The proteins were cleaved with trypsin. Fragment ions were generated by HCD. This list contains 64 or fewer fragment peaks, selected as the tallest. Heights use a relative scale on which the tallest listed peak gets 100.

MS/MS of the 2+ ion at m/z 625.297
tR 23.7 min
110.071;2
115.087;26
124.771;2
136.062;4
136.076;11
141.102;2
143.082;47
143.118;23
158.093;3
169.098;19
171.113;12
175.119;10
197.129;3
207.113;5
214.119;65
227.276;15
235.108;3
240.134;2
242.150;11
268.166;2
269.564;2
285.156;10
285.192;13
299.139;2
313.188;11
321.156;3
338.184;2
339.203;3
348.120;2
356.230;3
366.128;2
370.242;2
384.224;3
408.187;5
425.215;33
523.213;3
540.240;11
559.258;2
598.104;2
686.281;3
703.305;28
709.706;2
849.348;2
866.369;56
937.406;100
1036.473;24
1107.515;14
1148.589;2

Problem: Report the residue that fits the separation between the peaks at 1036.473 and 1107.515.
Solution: The observed gap, 71.042, agrees with the residue mass of alanine (A), 71.037.

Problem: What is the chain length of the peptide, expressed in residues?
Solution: The peptide has 11 residues.

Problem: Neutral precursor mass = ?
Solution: First m/z − 1.00728, then × 2: 1248.579 Da.

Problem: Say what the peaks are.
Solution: 175.119 -> y1 +R, 338.184 -> y2 +Y, 425.215 -> y3 +S, 540.240 -> y4 +D, 703.305 -> y5 +Y, 866.369 -> y6 +Y, 937.406 -> y7 +A, 1036.473 -> y8 +V, 1107.515 -> y9 +A, 143.082 -> b2 +AA, 214.119 -> b3 +A, 313.188 -> b4 +V, 384.224 -> b5 +A, 158.093 -> y1-17, 321.156 -> y2-17, 408.187 -> y3-17, 523.213 -> y4-17, 686.281 -> y5-17, 849.348 -> y6-17, 115.087 -> a2, 285.192 -> a4, 356.230 -> a5, 143.118 -> internal AV-28, 171.113 -> internal AV, 207.113 -> internal AY-28, 235.108 -> internal AY, 242.150 -> internal AAV, 348.120 -> internal YDS-18, 366.128 -> internal YDS, 136.076 -> imm Y

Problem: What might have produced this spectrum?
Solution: AAAVAYYDSYR (confidence 99%)

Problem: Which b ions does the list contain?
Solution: b2, b3, b4 and b5.

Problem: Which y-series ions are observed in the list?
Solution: y1, y2, y3, y4, y5, y6, y7, y8 and y9.

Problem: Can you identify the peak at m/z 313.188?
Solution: The ion at m/z 313.188 is b4, corresponding to the first 4 residues (AAAV), charge 1+.

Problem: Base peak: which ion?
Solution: m/z: 937.406 | Ion: y7 | Description: the last 7 residues (AYYDSYR), charge 1+